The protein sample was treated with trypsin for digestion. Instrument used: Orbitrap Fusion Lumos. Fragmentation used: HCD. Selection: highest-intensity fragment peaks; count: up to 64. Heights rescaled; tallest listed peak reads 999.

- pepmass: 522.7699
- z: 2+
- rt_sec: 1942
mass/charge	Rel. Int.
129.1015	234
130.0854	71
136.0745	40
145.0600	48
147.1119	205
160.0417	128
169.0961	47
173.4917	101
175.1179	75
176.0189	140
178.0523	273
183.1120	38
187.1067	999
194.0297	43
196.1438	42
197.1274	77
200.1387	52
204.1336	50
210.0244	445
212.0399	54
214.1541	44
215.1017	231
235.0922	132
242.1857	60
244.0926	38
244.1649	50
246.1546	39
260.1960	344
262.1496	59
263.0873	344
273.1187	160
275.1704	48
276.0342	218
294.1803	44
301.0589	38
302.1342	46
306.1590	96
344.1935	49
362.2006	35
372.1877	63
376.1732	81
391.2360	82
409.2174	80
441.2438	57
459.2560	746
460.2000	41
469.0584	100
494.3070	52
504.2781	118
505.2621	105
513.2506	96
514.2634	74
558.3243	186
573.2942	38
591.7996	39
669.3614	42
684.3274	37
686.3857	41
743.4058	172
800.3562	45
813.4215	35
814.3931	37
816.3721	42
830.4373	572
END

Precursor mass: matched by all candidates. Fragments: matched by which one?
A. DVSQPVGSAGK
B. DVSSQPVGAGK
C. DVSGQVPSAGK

C; DVSGQVPSAGK.

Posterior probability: 0.99
Fragment assignments: 187.1067 = a2, 459.2560 = y5, 830.4373 = y9, 129.1015 = y1-H2O, 215.1017 = b2, 147.1119 = y1, 558.3243 = y6, 743.4058 = y8, 273.1187 = internal-SGQ, 197.1274 = internal-VP, 514.2634 = precursor-NH3 2+, 130.0854 = y1-NH3, 372.1877 = internal-VSGQ, 441.2438 = y5-H2O, 204.1336 = y2, 344.1935 = y4-H2O, 275.1704 = y3, 145.0600 = internal-SG, 302.1342 = b3, 669.3614 = y7-NH3, 686.3857 = y7, 362.2006 = y4